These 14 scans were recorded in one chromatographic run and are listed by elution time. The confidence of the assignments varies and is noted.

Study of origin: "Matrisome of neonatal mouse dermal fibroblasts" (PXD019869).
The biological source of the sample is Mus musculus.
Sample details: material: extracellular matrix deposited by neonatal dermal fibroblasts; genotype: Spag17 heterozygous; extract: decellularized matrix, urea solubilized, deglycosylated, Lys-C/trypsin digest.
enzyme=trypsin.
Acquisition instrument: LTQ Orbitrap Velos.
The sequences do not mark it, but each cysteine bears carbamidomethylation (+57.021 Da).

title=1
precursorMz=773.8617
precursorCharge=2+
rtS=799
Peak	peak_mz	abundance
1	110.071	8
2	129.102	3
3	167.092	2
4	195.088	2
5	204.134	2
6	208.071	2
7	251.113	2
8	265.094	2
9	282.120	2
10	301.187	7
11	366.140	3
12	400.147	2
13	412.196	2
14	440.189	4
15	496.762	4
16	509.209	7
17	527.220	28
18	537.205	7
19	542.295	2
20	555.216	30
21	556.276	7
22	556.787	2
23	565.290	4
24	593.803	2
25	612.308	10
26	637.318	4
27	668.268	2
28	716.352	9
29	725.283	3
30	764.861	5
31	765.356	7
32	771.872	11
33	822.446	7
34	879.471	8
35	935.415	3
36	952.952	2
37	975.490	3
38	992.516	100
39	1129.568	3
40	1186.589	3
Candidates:
1) DGTSGHP[+15.9949]GPIGP[+15.9949]P[+15.9949]GPR (less likely)
2) DGTSGHP[+15.9949]GPIGPP[+15.9949]GP[+15.9949]R (less likely)
The site of the modification is ambiguous.
Interpreted peaks (first sequence):
mz,ion
110.071,imm. H
167.092,int(GH-CO)
195.088,int(GH)
251.113,int(HP[+15.9949])
282.120,int(SGH)
400.147,b5-H2O+
496.762,y10++
527.220,a6+
537.205,b6-H2O+
555.216,b6+
565.290,y11++
593.803,y12++
612.308,y6+
637.318,y13++
668.268,b7+
716.352,y15++
725.283,b8+
764.861,prec-H2O++
765.356,prec-NH3++
822.446,y8+
879.471,y9+
935.415,b10+
975.490,y10-NH3+
992.516,y10+
1129.568,y11+
1186.589,y12+

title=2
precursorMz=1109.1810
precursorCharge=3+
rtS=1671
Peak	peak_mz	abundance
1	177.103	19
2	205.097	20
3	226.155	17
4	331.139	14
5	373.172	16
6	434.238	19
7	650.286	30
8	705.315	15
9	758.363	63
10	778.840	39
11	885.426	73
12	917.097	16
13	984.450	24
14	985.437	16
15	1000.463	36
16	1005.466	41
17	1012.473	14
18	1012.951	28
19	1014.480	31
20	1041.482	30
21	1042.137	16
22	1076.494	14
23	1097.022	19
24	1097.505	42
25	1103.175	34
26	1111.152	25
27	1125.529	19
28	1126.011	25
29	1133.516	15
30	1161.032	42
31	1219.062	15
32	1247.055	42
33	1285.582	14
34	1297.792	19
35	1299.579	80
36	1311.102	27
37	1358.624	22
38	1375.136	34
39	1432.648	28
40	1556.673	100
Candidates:
1) GFSGLDGAKGDAGPAGPKGEP[+15.9949]GSP[+15.9949]GENGAP[+15.9949]GQMGPR (less likely)
Interpreted peaks:
mz,ion
177.103,a2+
205.097,b2+
226.155,int(PK)
331.139,b4-H2O+
373.172,int(SGLD)
650.286,y13++
705.315,b8+
758.363,y7+
778.840,y16++
885.426,b20++
984.450,y20++
1000.463,y10+
1005.466,b11+
1012.951,y21++
1076.494,b12+
1103.175,prec-H2O+++
1125.529,y24++
1133.516,b13+
1161.032,y25++
1247.055,y27++
1299.579,y13+
1311.102,y28++
1358.624,b16+
1375.136,y30++
1432.648,y31++
1556.673,y16+

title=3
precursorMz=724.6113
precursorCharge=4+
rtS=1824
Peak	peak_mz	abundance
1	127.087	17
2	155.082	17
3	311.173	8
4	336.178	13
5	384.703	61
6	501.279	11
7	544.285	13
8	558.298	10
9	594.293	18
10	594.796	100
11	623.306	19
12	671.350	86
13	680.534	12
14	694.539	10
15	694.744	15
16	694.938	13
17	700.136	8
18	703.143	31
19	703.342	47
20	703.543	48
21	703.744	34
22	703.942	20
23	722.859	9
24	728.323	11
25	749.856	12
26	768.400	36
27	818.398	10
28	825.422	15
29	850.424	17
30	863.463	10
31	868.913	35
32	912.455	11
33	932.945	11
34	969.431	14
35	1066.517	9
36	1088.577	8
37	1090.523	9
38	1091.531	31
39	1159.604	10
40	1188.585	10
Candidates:
1) GLTGPIGPP[+15.9949]GPAGAP[+15.9949]GDKGEAGPSGPP[+15.9949]GPTGAR (less likely)
Interpreted peaks:
mz,ion
311.173,b4-H2O+
336.178,y7++
384.703,y8++
501.279,y5+
558.298,y6+
671.350,y7+
768.400,y8+
825.422,y9+
863.463,b10+
868.913,y19++
912.455,y10+
932.945,y21++
1066.517,y12+
1088.577,b13+
1159.604,b14+

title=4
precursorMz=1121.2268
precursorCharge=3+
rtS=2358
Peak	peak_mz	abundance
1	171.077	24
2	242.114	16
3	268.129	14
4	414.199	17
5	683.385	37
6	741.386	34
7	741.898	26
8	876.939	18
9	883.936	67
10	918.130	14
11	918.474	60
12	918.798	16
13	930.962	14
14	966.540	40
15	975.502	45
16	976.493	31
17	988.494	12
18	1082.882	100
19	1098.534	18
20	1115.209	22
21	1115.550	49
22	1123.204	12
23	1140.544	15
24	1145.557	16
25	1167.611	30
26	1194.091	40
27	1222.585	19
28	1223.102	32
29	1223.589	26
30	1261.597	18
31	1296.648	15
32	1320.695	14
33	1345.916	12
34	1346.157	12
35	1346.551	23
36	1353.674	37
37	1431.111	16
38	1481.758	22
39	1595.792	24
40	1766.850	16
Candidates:
1) DGPRGPAGPIGPP[+15.9949]GPAGQP[+15.9949]GDKGEGGSP[+15.9949]GLP[+15.9949]GIAGPR (less likely)
Interpreted peaks:
mz,ion
171.077,int(P[+15.9949]G)
242.114,a3+
268.129,int(GPP[+15.9949])
414.199,int(P[+15.9949]GDK)
683.385,y7+
741.386,y16++
883.936,y19++
918.474,b10+
966.540,y10+
975.502,b11+
976.493,y21++
1082.882,y36+++
1115.209,prec-H2O+++
1115.550,prec-NH3+++
1145.557,y25++
1167.611,y13+
1194.091,y26++
1222.585,y27++
1296.648,y14+
1353.674,y15+
1481.758,y16+
1595.792,b18+
1766.850,y19+

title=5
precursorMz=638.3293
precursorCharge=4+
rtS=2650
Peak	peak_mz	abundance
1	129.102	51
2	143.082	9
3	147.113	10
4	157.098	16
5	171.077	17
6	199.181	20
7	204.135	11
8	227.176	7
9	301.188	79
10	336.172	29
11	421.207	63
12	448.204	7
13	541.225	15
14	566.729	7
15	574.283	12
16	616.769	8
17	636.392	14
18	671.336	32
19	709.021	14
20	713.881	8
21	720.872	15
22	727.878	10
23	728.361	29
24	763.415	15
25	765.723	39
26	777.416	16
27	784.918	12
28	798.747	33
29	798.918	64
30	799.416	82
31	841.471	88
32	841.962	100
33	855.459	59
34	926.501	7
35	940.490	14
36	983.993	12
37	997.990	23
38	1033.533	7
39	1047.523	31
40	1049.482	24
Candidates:
1) GVVGLP[+15.9949]GQRGERGFP[+15.9949]GLP[+15.9949]GPSGEPGK (less likely)
Interpreted peaks:
mz,ion
129.102,a2+
143.082,int(P[+15.9949]G-CO)
147.113,y1+
157.098,b2+
171.077,int(P[+15.9949]G)
204.135,y2+
301.188,y3+
336.172,y7++
421.207,y9++
541.225,int(P[+15.9949]GPSGE)
574.283,y6+
671.336,y7+
709.021,y21+++
713.881,b14++
728.361,y8+
765.723,y23+++
798.747,y24+++
798.918,b16++
799.416,b16++ isotope
855.459,b17++
940.490,b19++
997.990,y20-NH3++

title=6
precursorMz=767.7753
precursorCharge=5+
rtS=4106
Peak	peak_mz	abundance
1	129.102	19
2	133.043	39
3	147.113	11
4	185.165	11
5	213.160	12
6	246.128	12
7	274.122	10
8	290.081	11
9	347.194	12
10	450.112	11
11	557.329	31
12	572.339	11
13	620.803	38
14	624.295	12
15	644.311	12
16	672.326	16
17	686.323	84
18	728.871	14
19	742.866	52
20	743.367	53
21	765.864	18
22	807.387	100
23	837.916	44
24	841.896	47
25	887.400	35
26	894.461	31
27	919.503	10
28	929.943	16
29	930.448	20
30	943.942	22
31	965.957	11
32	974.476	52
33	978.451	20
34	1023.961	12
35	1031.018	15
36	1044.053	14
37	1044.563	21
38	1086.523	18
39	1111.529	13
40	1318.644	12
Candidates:
1) WRRPHETGGYMLECLCLGNGKGEWTCKPIAEK selected as M+1 (highly likely)
Monoisotopic mass: 3832.8058 Da
Bond coverage: 12 of 31
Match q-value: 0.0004
Interpreted peaks:
mz,ion
129.102,y1-H2O+
133.043,imm. C(cam)
147.113,y1+
246.128,int(CL-CO)
274.122,int(CL)
290.081,int(EC)
347.194,y3+
557.329,y5+
620.803,b10++
686.323,b11++
742.866,b12++
743.367,b12++ isotope
807.387,b13++
837.916,y15++
887.400,b14++
894.461,y16++
943.942,b15++
965.957,y17-NH3++
974.476,y17++
1023.961,b16++
1031.018,y18++
1318.644,y11+

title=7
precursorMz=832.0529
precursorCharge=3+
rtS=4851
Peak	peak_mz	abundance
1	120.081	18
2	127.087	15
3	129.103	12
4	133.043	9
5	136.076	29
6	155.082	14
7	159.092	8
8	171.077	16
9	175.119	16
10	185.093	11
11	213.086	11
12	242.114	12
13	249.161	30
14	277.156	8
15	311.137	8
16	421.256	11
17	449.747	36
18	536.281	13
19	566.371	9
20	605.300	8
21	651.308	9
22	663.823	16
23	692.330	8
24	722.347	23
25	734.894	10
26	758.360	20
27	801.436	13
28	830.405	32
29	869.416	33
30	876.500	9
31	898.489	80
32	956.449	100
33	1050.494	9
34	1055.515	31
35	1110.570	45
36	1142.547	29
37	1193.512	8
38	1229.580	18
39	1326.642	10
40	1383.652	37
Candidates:
1) MGFGPDPTFSSCVPDPPVISEEK selected as M+1 (about even)
Interpreted peaks:
mz,ion
120.081,imm. F
129.103,y1-H2O+
133.043,imm. C(cam)
449.747,y8++
801.436,y7+
898.489,y8+
1110.570,y10+

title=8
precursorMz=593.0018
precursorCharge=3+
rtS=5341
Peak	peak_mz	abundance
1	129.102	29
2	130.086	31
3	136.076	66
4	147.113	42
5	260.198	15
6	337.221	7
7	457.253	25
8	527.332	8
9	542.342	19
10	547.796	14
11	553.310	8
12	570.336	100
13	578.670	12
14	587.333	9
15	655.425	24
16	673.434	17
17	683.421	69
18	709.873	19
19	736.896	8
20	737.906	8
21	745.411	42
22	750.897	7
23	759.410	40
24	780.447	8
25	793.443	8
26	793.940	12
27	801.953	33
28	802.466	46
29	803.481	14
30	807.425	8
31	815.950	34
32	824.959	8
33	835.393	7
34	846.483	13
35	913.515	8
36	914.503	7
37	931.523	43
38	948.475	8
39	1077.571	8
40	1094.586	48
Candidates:
1) [+43.0058]-RISGLIYEETRGVLK (more likely than not)
Interpreted peaks:
mz,ion
129.102,y1-H2O+
130.086,y1-NH3+
136.076,imm. Y
147.113,y1+
260.198,y2+
337.221,y6++
457.253,b4+
542.342,a5+
547.796,y9++
553.310,b5-NH3+
570.336,b5+
587.333,prec-NH3+++
655.425,y6-H2O+
673.434,y6+
683.421,b6+
709.873,b12++
750.897,b13-NH3++
759.410,b13++
780.447,y14-H2O++
815.950,b14++
846.483,b7+
913.515,y8-H2O+
914.503,y8-NH3+
931.523,y8+
1094.586,y9+

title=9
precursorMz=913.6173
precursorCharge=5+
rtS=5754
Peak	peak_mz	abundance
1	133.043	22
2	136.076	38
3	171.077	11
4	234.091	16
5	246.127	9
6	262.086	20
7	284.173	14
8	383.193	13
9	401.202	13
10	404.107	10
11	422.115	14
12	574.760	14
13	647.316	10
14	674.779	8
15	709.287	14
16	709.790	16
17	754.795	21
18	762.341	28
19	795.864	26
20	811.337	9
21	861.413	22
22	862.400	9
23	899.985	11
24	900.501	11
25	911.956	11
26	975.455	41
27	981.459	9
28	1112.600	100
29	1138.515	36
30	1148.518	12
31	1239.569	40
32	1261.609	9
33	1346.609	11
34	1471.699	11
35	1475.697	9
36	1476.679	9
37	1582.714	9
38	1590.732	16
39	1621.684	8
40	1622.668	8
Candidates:
1) CTCVGNGRGEWACIPYSQLRDQCIVDDITYNVN[+0.9840]DTFHK selected as M+1 (highly likely)
Monoisotopic mass: 4562.0148 Da
Bond coverage: 13 of 37
Interpreted peaks:
mz,ion
133.043,a1+
136.076,imm. Y
234.091,a2+
262.086,b2+
284.173,y2+
404.107,b3-H2O+
422.115,b3+
647.316,y5+
674.779,b12++
754.795,b13++
762.341,y6+
811.337,b14++
861.413,y7+
975.455,y8+
981.459,y24+++
1138.515,y9+
1239.569,y10+
1471.699,y24++
1582.714,y13+
1621.684,b14+

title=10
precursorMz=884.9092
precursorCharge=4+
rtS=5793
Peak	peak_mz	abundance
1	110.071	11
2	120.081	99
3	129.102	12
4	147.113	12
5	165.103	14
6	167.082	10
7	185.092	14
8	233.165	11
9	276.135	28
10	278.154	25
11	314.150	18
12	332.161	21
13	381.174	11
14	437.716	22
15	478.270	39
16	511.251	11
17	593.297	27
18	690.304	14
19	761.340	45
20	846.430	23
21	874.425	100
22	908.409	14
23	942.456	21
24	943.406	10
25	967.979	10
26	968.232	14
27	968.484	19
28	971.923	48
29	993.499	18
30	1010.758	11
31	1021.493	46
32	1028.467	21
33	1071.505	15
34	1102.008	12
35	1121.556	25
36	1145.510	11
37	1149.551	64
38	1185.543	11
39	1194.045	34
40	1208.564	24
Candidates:
1) FRCPEALFQPSFLGMESCGIHETTFN[+0.9840]SIMK selected as M+1 (highly likely)
Monoisotopic mass: 3534.6080 Da
Bond coverage: 17 of 29
Interpreted peaks:
mz,ion
110.071,imm. H
120.081,imm. F
129.102,y1-H2O+
147.113,y1+
167.082,int(PS-H2O)
185.092,int(PS)
276.135,int(FQ)
278.154,y2+
314.150,int(PSF-H2O)
332.161,int(PSF)
381.174,b6++
437.716,b7++
478.270,y4+
511.251,b8++
593.297,y5+
690.304,b5+
761.340,b6+
846.430,a7+
874.425,b7+
942.456,y8+
943.406,y16++
971.923,y17++
993.499,a8+
1021.493,b8+
1028.467,y18++
1071.505,y9+
1102.008,y19++
1121.556,a9+
1145.510,y20++
1149.551,b9+
1194.045,y21++
1208.564,y10+

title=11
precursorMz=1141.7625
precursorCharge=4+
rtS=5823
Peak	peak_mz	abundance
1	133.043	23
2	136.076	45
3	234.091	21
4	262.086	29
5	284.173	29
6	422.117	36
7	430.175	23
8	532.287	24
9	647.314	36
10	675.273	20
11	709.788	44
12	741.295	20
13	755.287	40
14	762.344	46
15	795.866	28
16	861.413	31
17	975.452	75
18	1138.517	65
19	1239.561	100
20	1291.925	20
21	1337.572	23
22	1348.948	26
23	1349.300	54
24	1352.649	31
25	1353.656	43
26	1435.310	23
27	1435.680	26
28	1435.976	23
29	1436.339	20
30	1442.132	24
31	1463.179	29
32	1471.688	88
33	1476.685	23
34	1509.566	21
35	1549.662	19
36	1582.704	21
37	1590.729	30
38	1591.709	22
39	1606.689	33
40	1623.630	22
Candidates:
1) CTCVGN[+0.9840]GRGEWACIPYSQLRDQCIVDDITYNVN[+0.9840]DTFHK (more likely than not)
Interpreted peaks:
mz,ion
133.043,a1+
136.076,imm. Y
234.091,a2+
262.086,b2+
284.173,y2+
422.117,b3+
532.287,y4+
647.314,y5+
675.273,b12++
755.287,b13++
762.344,y6+
861.413,y7+
975.452,y8+
1138.517,y9+
1239.561,y10+
1352.649,y11+
1353.656,y11+ isotope
1442.132,b24++
1463.179,y24-NH3++
1471.688,y24++
1509.566,b13+
1582.704,y13+
1606.689,b27++

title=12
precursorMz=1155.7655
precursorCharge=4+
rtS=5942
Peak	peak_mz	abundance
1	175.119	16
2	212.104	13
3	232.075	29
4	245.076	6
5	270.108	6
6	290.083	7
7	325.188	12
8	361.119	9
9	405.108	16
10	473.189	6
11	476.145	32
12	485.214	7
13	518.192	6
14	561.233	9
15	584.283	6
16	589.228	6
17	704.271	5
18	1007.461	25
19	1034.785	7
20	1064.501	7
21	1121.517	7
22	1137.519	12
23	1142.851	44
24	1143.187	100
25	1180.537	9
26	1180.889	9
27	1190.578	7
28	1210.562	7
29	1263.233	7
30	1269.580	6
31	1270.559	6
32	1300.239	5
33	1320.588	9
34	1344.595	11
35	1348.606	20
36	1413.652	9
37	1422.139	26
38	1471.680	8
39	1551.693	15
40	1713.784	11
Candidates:
1) ACEDIDECSLPNICVFGTCHNLPGLFRCECEIGYELDR selected as M+1 (highly likely)
Monoisotopic mass: 4617.9790 Da
Bond coverage: 13 of 37
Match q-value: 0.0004
Interpreted peaks:
mz,ion
175.119,y1+
212.104,int(PN)
232.075,b2+
245.076,int(ED)
325.188,int(LPN)
361.119,b3+
405.108,int(CED)
473.189,int(EDID)
476.145,b4+
485.214,int(PNIC)
518.192,int(CEDI)
561.233,a5+
584.283,int(PNICV)
589.228,b5+
1007.461,y16++
1034.785,y25+++
1142.851,y28+++
1143.187,y28+++ isotope
1180.537,y29+++
1269.580,y20++
1348.606,y22++
1422.139,y23++
1471.680,y24++
1551.693,y25++
1713.784,y28++

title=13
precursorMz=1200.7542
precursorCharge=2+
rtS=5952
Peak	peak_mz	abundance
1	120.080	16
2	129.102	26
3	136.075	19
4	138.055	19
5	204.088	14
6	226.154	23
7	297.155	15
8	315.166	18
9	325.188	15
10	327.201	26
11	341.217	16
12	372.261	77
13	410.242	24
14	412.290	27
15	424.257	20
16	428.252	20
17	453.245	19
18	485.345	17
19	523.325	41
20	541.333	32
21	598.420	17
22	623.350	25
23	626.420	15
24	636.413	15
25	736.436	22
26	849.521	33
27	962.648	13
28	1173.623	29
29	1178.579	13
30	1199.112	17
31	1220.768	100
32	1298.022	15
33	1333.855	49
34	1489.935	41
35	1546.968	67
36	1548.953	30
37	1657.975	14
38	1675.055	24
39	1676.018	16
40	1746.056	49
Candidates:
1) LLGGVTIAQGGVLPNIQAVLLPKK selected as M+1 (highly likely)
Monoisotopic mass: 2398.4676 Da
Bond coverage: 10 of 23
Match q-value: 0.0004
Interpreted peaks:
mz,ion
129.102,y1-H2O+
226.154,int(PK)
315.166,int(GGVT)
325.188,int(LPN)
327.201,int(LGGV)
341.217,b4+
372.261,y3+
424.257,int(VLPN)
453.245,int(PNIQ)
485.345,y4+
523.325,b6-H2O+
541.333,b6+
598.420,y5+
623.350,int(PNIQAV)
636.413,b7-H2O+
1220.768,y11+
1333.855,y12+
1489.935,y14+
1546.968,y15+
1657.975,y16-NH3+
1746.056,y17+

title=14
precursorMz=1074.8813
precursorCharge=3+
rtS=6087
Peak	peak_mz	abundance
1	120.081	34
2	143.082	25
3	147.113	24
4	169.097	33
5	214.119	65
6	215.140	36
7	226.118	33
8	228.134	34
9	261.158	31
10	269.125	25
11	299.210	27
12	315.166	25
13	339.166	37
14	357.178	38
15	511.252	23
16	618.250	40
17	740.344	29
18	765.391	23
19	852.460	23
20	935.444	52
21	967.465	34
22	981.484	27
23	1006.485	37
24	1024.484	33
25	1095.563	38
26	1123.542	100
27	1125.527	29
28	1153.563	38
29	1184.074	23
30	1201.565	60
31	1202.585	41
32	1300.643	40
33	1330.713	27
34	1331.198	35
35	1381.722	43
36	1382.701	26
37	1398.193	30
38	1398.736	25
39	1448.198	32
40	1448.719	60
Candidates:
1) AAAITSDLLESLGR[+0.9840]DGHFTLFAPTNEAFEK (less likely)
Interpreted peaks:
mz,ion
120.081,imm. F
143.082,b2+
147.113,y1+
214.119,b3+
935.444,y8+
1006.485,y9+
1153.563,y10+
1184.074,y21++
1300.643,b25++
1381.722,b14-H2O+
1382.701,b14-NH3+
1398.193,y25++
1448.719,y26++